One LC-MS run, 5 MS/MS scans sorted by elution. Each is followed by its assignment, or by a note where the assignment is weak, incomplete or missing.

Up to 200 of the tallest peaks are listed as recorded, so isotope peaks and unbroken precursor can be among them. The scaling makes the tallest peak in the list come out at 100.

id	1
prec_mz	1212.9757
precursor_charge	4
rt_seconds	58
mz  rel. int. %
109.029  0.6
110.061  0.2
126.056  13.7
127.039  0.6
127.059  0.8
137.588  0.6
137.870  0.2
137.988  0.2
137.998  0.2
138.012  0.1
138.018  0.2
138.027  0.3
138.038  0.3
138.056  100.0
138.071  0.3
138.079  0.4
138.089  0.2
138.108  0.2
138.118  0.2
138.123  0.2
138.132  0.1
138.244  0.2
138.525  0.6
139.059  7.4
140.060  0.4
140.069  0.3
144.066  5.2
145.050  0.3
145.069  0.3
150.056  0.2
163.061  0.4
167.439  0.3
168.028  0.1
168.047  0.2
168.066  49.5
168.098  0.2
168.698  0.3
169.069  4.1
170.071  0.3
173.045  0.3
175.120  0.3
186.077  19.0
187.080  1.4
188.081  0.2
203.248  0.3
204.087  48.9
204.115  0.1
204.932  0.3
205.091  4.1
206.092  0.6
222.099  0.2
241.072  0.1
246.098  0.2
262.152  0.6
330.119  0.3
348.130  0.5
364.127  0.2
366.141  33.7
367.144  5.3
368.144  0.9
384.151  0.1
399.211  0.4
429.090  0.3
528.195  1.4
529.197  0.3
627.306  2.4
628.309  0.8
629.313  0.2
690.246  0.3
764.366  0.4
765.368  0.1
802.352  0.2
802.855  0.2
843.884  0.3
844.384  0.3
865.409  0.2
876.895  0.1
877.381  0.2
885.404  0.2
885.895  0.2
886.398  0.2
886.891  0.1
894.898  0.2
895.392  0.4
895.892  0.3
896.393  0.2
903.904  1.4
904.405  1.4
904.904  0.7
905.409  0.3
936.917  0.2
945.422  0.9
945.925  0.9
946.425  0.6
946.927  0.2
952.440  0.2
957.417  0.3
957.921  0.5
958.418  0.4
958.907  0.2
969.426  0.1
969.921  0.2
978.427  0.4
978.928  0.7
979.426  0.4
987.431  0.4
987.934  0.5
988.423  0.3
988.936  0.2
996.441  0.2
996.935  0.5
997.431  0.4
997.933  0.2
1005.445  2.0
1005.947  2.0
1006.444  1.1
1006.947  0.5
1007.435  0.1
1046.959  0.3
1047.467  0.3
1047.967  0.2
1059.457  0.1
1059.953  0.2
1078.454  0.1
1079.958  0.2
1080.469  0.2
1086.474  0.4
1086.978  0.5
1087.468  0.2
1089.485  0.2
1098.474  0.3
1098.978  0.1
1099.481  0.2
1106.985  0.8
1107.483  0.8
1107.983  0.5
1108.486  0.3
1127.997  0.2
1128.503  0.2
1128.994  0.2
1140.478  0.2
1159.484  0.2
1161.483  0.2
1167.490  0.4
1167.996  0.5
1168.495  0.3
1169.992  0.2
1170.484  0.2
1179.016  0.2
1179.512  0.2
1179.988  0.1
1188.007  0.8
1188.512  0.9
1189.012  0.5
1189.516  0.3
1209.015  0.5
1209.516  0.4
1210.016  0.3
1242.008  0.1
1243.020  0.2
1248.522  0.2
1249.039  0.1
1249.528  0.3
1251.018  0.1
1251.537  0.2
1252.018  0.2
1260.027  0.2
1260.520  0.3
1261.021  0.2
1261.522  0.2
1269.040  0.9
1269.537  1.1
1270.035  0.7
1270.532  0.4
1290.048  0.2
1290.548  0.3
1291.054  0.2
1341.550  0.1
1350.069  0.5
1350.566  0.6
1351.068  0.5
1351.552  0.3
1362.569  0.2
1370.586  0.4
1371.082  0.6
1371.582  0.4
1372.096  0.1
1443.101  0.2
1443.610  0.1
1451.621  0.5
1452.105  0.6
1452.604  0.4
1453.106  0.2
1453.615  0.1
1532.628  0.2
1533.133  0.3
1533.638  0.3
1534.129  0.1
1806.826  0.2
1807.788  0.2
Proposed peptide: unknown

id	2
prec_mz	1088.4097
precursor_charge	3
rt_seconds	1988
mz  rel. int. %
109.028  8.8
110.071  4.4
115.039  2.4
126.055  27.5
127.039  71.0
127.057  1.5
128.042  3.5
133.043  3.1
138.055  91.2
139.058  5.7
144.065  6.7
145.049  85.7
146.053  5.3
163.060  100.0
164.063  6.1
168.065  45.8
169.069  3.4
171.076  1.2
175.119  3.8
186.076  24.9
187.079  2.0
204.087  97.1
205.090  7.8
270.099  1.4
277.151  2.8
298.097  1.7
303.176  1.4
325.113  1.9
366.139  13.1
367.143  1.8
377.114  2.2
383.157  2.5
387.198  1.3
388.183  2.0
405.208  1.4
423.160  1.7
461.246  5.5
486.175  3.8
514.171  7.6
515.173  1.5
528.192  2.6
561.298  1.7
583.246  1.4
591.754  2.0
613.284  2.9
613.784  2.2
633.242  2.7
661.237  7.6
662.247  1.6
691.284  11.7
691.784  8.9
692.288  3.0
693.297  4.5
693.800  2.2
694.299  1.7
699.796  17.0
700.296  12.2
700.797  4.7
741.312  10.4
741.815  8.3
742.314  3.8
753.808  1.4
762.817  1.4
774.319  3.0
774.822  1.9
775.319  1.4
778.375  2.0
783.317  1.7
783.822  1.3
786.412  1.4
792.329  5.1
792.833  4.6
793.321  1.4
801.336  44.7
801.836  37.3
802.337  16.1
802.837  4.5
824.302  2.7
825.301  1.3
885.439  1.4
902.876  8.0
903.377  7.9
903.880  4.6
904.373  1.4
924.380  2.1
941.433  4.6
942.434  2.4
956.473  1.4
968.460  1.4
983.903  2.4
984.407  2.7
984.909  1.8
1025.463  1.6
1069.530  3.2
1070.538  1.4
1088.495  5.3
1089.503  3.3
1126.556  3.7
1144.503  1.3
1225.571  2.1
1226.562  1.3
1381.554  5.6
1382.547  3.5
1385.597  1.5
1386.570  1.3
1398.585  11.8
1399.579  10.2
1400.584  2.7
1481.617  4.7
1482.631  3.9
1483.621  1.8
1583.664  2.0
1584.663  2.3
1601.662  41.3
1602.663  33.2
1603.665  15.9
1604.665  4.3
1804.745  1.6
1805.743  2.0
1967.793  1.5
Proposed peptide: SEC[+57.0215]HFYN[+1864.6342]GTQR [90%]
Molecular formula: C128H199N21O75S
Calculated monoisotopic mass: 3262.2124 Da
Mass error: -1.6 ppm
Intensity explained: 57%
Cleavages seen: 8 of 10
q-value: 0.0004
Matched peaks: 110.071 -> Imm-H | 133.043 -> Imm-C(cam) | 138.055 -> oxonium HexNAc fragment | 139.058 -> oxonium HexNAc fragment isotope | 144.065 -> oxonium HexNAc fragment | 168.065 -> oxonium HexNAc-2H2O | 169.069 -> oxonium HexNAc-2H2O isotope | 175.119 -> y1 | 186.076 -> oxonium HexNAc-H2O | 187.079 -> oxonium HexNAc-H2O isotope | 204.087 -> oxonium HexNAc | 205.090 -> oxonium HexNAc isotope | 270.099 -> int C[+57.0215]H-CO | 298.097 -> int C[+57.0215]H | 303.176 -> y2 | 366.139 -> oxonium HexHexNAc | 367.143 -> oxonium HexHexNAc isotope | 377.114 -> b3 | 387.198 -> y3-NH3 | 461.246 -> y4 | 486.175 -> a4 | 514.171 -> b4 | 515.173 -> b4 isotope | 528.192 -> oxonium Hex2HexNAc | 583.246 -> y9-NH3++ | 591.754 -> y9++ | 633.242 -> a5 | 661.237 -> b5 | 699.796 -> Y0++ | 700.296 -> Y0++ isotope | 700.797 -> Y0++ 2nd isotope | 801.336 -> Y1++ | 801.836 -> Y1++ isotope | 802.337 -> Y1++ 2nd isotope | 802.837 -> Y1++ 3rd isotope | 824.302 -> b6 | 825.301 -> b6 isotope | 902.876 -> Y2++ | 903.377 -> Y2++ isotope | 903.880 -> Y2++ 2nd isotope | 983.903 -> Y3++ | 984.407 -> Y3++ isotope | 984.909 -> Y3++ 2nd isotope | 1398.585 -> Y0 | 1399.579 -> Y0 isotope | 1400.584 -> Y0 2nd isotope | 1601.662 -> Y1 | 1602.663 -> Y1 isotope | 1603.665 -> Y1 2nd isotope | 1604.665 -> Y1 3rd isotope | 1804.745 -> Y2 | 1805.743 -> Y2 isotope

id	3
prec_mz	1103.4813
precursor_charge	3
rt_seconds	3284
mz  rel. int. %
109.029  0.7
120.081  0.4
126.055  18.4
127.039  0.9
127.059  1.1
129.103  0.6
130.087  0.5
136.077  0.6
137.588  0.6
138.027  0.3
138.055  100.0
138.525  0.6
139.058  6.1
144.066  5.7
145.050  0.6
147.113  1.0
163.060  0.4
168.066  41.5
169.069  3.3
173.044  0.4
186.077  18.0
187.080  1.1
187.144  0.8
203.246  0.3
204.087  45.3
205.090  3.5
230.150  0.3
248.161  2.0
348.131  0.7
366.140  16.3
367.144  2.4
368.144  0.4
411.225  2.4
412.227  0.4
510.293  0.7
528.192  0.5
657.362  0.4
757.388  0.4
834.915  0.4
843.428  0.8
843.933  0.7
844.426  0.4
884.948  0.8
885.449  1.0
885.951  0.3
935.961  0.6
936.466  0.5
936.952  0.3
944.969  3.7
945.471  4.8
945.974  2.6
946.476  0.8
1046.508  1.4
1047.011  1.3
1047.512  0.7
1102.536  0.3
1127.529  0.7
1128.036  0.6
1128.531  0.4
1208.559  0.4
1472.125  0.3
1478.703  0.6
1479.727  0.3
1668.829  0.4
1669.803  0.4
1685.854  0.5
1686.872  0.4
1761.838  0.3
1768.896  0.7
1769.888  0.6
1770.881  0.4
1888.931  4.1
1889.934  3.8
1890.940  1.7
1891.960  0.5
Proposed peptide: TIEQERN[+1622.5816]ASFVYTK [90%]
Molecular formula: C136H218N24O70
Calculated monoisotopic mass: 3307.4237 Da
Mass error: -0.5 ppm
Intensity explained: 87%
Cleavages seen: 3 of 13
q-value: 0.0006
Matched peaks: 129.103 -> y1-H2O | 138.055 -> oxonium HexNAc fragment | 139.058 -> oxonium HexNAc fragment isotope | 144.066 -> oxonium HexNAc fragment | 147.113 -> y1 | 168.066 -> oxonium HexNAc-2H2O | 169.069 -> oxonium HexNAc-2H2O isotope | 186.077 -> oxonium HexNAc-H2O | 187.080 -> oxonium HexNAc-H2O isotope | 204.087 -> oxonium HexNAc | 205.090 -> oxonium HexNAc isotope | 230.150 -> y2-H2O | 248.161 -> y2 | 366.140 -> oxonium HexHexNAc | 367.144 -> oxonium HexHexNAc isotope | 368.144 -> oxonium HexHexNAc 2nd isotope | 411.225 -> y3 | 412.227 -> y3 isotope | 944.969 -> Y1++ | 945.471 -> Y1++ isotope | 945.974 -> Y1++ 2nd isotope | 946.476 -> Y1++ 3rd isotope | 1046.508 -> Y2++ | 1047.011 -> Y2++ isotope | 1047.512 -> Y2++ 2nd isotope | 1888.931 -> Y1 | 1889.934 -> Y1 isotope | 1890.940 -> Y1 2nd isotope

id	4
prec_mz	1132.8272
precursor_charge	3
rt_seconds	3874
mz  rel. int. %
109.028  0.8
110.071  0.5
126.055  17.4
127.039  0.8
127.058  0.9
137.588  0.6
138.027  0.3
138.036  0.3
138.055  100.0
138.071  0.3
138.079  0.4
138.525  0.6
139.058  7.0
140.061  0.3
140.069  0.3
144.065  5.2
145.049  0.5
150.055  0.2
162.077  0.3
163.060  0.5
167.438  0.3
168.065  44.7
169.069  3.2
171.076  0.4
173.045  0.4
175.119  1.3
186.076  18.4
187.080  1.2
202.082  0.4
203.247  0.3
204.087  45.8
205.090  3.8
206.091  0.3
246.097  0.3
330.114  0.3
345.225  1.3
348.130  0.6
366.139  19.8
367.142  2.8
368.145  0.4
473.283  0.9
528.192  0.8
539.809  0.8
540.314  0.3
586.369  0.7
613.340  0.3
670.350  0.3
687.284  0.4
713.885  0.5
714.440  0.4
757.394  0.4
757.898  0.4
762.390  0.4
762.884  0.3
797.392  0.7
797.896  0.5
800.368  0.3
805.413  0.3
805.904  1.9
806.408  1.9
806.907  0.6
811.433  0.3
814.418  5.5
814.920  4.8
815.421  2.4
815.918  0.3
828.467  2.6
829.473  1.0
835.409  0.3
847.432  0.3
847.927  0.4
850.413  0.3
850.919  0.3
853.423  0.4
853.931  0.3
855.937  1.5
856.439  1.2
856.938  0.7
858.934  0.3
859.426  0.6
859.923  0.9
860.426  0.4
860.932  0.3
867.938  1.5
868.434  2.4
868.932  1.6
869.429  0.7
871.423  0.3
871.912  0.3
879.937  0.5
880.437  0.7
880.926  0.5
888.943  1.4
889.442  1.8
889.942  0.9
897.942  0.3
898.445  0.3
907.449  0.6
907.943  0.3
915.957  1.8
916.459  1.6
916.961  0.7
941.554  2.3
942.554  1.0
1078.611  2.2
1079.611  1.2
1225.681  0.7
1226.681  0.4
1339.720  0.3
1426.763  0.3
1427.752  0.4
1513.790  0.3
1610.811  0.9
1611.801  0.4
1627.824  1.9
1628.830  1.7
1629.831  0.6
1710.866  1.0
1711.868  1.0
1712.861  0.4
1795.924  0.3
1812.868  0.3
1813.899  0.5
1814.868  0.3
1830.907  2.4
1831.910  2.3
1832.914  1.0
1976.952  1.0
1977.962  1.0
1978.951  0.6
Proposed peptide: N[+1768.6395]SSNFHLNQLQGLR [90%]
Molecular formula: C137H222N28O71
Calculated monoisotopic mass: 3395.4622 Da
Mass error: -0.7 ppm
Intensity explained: 79%
Cleavages seen: 5 of 13
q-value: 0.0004
From protein: Lactotransferrin (Ltf, P08071)
Matched peaks: 138.055 -> oxonium HexNAc fragment | 144.065 -> oxonium HexNAc fragment | 168.065 -> oxonium HexNAc-2H2O | 169.069 -> oxonium HexNAc-2H2O isotope | 175.119 -> y1 | 186.076 -> oxonium HexNAc-H2O | 187.080 -> oxonium HexNAc-H2O isotope | 202.082 -> int SN | 204.087 -> oxonium HexNAc | 205.090 -> oxonium HexNAc isotope | 206.091 -> oxonium HexNAc 2nd isotope | 345.225 -> y3 | 366.139 -> oxonium HexHexNAc | 367.142 -> oxonium HexHexNAc isotope | 368.145 -> oxonium HexHexNAc 2nd isotope | 814.418 -> Y0++ | 814.920 -> Y0++ isotope | 815.421 -> Y0++ 2nd isotope | 815.918 -> Y0++ 3rd isotope | 828.467 -> y7 | 829.473 -> y7 isotope | 915.957 -> Y1++ | 916.459 -> Y1++ isotope | 916.961 -> Y1++ 2nd isotope | 941.554 -> y8 | 942.554 -> y8 isotope | 1078.611 -> y9 | 1079.611 -> y9 isotope | 1627.824 -> Y0 | 1628.830 -> Y0 isotope | 1629.831 -> Y0 2nd isotope | 1830.907 -> Y1 | 1831.910 -> Y1 isotope | 1832.914 -> Y1 2nd isotope | 1976.952 -> Y1+Fuc | 1977.962 -> Y1+Fuc isotope | 1978.951 -> Y1+Fuc 2nd isotope

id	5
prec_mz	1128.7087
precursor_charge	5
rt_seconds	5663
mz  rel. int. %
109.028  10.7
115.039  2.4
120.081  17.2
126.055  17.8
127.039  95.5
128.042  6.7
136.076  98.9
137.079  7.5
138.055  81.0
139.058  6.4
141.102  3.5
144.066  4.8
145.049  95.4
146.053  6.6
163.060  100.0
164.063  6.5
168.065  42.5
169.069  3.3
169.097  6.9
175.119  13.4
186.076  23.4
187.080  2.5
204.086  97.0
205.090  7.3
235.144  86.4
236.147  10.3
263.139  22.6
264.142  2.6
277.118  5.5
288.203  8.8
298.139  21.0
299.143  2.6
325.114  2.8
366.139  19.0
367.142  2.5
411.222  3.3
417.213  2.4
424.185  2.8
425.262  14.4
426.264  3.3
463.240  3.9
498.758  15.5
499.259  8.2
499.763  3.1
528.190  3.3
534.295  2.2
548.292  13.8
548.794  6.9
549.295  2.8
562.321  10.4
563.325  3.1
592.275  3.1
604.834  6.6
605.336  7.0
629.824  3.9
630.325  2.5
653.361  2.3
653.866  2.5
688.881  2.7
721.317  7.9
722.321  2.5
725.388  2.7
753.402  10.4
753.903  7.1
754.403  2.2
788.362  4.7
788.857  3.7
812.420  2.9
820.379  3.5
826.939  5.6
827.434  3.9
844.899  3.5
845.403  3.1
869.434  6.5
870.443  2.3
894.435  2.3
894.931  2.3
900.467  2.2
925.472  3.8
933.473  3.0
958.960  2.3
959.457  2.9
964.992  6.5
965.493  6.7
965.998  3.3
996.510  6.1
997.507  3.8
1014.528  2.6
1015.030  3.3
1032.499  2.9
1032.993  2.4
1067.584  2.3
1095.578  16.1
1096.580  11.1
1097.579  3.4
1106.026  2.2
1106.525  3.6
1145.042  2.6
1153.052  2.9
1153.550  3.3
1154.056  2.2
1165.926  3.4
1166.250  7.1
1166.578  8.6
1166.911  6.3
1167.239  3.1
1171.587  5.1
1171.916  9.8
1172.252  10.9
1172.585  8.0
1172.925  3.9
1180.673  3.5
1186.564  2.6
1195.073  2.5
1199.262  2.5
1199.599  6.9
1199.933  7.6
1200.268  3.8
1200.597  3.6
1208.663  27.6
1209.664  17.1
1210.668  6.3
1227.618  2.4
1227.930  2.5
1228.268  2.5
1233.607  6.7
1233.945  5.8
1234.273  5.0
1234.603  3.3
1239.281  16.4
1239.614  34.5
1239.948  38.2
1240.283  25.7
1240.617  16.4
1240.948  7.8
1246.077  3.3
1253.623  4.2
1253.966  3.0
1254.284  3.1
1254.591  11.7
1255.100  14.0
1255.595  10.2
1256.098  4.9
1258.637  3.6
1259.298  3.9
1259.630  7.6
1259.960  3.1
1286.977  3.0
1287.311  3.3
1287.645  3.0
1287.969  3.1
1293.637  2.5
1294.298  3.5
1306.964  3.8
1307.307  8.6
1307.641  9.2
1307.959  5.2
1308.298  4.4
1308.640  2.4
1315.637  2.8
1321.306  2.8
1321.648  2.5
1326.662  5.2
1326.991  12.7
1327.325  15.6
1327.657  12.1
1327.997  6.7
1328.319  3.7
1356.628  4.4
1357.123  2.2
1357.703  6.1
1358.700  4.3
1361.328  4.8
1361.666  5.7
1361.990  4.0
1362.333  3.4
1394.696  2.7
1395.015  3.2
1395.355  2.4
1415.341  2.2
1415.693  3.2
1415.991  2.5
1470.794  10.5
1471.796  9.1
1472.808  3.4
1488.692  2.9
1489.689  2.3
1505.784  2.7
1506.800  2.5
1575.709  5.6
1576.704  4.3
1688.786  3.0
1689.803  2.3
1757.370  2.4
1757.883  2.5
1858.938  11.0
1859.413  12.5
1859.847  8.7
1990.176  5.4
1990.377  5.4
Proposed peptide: unknown

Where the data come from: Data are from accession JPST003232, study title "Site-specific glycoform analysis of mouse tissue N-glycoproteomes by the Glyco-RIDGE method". Origin (species): Mus musculus. Sample details: material: spleen. Protease for the digest: trypsin. What were the spectra measured on? LTQ Orbitrap Velos.